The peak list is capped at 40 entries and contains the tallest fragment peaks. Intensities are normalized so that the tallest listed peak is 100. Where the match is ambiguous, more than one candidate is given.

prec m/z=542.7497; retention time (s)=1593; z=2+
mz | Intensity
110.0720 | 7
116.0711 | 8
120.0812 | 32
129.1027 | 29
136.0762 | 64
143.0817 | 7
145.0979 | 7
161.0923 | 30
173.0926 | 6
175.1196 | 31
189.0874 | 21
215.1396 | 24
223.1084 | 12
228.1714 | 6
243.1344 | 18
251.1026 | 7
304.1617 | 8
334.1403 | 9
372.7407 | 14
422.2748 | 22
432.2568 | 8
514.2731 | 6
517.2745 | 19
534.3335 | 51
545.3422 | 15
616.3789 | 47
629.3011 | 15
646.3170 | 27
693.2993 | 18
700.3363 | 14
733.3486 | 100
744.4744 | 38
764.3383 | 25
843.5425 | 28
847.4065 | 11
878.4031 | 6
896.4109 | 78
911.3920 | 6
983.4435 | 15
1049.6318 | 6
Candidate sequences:
#1 TSYSENVER	very high, 99%
Elemental formula: C44H69N13O19; Calculated monoisotopic mass: 1083.4833 Da; Share of listed intensity explained: 48%; Cleavages seen: 7 of 8; Source protein: Protein TANC2 (TANC2, Q9HCD6)
What each peak is:
136.0762  immonium Y
161.0923  a2+
175.1196  y1+
189.0874  b2+
223.1084  SY-CO internal
251.1026  SY internal
304.1617  y2+
334.1403  b3-H2O+
517.2745  y4+
646.3170  y5+
733.3486  y6+
878.4031  y7-H2O+
896.4109  y7+
983.4435  y8+
Another precursor seems to contribute: EIVKAIKER [z=2] - b2+ 243.1344, y3+ 432.2568, y4+ 545.3422, y5+ 616.3789, y6+ 744.4744, y7+ 843.5425

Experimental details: Sample source (organism): Homo sapiens. Tissue or cell lysis in CHAPS buffer, MHC I immunoprecipitation with W6/32 antibody beads, acid elution, C18 stage-tip peptide isolation; nanoLC-MS/MS on Orbitrap (Q Exactive HF / HF-X), positive mode, data-dependent acquisition. The sample: extract: MHC class I immunoprecipitated peptides. Prep note: protease digestion skipped.